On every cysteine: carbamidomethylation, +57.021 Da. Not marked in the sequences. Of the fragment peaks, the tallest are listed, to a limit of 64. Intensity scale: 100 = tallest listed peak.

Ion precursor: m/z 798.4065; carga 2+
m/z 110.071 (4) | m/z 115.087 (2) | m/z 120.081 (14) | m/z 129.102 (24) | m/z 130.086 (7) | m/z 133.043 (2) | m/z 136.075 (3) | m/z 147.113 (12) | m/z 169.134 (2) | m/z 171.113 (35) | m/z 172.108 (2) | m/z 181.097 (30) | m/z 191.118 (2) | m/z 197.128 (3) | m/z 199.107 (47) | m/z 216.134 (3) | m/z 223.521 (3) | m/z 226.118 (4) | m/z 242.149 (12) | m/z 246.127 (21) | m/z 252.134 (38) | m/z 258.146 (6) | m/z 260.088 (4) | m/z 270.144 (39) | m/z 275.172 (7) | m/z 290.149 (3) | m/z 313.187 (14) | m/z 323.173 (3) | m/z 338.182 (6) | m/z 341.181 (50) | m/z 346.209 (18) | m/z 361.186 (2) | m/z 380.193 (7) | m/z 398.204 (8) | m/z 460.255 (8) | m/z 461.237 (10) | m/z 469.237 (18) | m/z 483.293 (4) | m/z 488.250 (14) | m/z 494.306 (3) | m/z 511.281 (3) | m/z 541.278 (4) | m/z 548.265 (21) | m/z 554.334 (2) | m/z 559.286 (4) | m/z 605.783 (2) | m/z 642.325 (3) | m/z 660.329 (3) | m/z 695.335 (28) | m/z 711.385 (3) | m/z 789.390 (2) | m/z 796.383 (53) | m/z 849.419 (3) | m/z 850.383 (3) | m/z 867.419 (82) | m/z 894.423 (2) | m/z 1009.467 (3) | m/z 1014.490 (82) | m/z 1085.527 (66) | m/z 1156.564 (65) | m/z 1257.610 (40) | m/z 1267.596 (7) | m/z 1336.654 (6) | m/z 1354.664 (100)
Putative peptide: AGIPTAAFATFSDAQK
Chance of being right: 99%
Other candidates: n/a
Precursor error: -0.4 ppm; Cleavages seen: 13 of 15; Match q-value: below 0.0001; Protein: Phosphoribosylamine--glycine ligase (purD, A0A060HHQ0); Residues: 160-175; Protein's organism: Nitrososphaera viennensis
Marked peaks:
147.11,y1+
275.17,y2+
346.21,y3+
461.24,y4+
548.27,y5+
695.34,y6+
796.38,y7+
867.42,y8+
1014.49,y9+
1085.53,y10+
1156.56,y11+
1257.61,y12+
1354.66,y13+
242.15,b3+
511.28,b6+
129.10,y1-H2O+
130.09,y1-NH3+
258.15,y2-NH3+
1336.65,y13-H2O+
711.39,b8-H2O+
483.29,a6+
171.11,int. GI
181.10,int. PT-H2O
199.11,int. PT
252.13,int. PTA-H2O
270.14,int. PTA
290.15,int. AAF
341.18,int. PTAA
361.19,int. AAFA
488.25,int. PTAAF
559.29,int. PTAAFA
120.08,imm F

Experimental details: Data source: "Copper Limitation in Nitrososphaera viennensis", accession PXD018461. Organism of origin: Nitrososphaera viennensis EN76. Experimental condition: strain: EN76; material: cells; treatment: copper limitation (TETA chelator); time: 13 days; extract: TRIzol protein extract. Enzyme used for proteolysis: trypsin. Measured on Q Exactive Plus. Multiply charged fragments may be listed at their singly charged m/z, since the data were charge-deconvoluted.